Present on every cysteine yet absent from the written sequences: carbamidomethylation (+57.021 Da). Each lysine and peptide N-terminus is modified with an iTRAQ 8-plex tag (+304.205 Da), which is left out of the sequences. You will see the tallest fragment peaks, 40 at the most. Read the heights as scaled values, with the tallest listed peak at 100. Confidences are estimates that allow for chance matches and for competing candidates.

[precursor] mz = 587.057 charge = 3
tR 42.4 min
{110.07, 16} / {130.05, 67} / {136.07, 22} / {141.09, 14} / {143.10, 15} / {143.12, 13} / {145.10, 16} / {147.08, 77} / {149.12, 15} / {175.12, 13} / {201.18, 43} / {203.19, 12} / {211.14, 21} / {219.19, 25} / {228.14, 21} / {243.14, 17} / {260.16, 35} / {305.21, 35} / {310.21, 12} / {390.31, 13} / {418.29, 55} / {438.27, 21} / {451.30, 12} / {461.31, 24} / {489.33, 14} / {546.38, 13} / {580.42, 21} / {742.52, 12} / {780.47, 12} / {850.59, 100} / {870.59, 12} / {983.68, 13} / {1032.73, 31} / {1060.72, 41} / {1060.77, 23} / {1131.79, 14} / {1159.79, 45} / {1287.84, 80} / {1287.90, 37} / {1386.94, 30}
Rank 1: LKPLVQVLLQ [near certain, 99%]
Modifications: only the fixed ones; Formula: C69[13C]14H147N19[15N]2O19; Intensity explained: 60%; Cleavages seen: 8 of 9; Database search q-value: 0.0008; Observed mass: 1758.149 Da
Ions assigned:
{110.07, 16} <unknown> / {130.05, 67} <y1-NH3> / {136.07, 22} <unknown> / {141.09, 14} <unknown> / {143.10, 15} <unknown> / {143.12, 13} <unknown> / {145.10, 16} <unknown> / {147.08, 77} <y1> / {149.12, 15} <unknown> / {175.12, 13} <unknown> / {201.18, 43} <unknown> / {203.19, 12} <unknown> / {211.14, 21} <internal PL> / {219.19, 25} <unknown> / {228.14, 21} <unknown> / {243.14, 17} <y2-NH3> / {260.16, 35} <y2> / {305.21, 35} <whole tag> / {310.21, 12} <internal PLV> / {390.31, 13} <unknown> / {418.29, 55} <b1> / {438.27, 21} <internal PLVQ> / {451.30, 12} <unknown> / {461.31, 24} <unknown> / {489.33, 14} <unknown> / {546.38, 13} <unknown> / {580.42, 21} <unknown> / {742.52, 12} <unknown> / {780.47, 12} <unknown> / {850.59, 100} <b2> / {870.59, 12} <unknown> / {983.68, 13} <unknown> / {1032.73, 31} <a4> / {1060.72, 41} <b4> / {1060.77, 23} <unknown> / {1131.79, 14} <unknown> / {1159.79, 45} <b5> / {1287.84, 80} <b6> / {1287.90, 37} <unknown> / {1386.94, 30} <b7>

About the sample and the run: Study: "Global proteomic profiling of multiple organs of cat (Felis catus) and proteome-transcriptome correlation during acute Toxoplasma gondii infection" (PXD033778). Derived from Felis catus. The sample was digested using trypsin. The data come from TripleTOF 5600.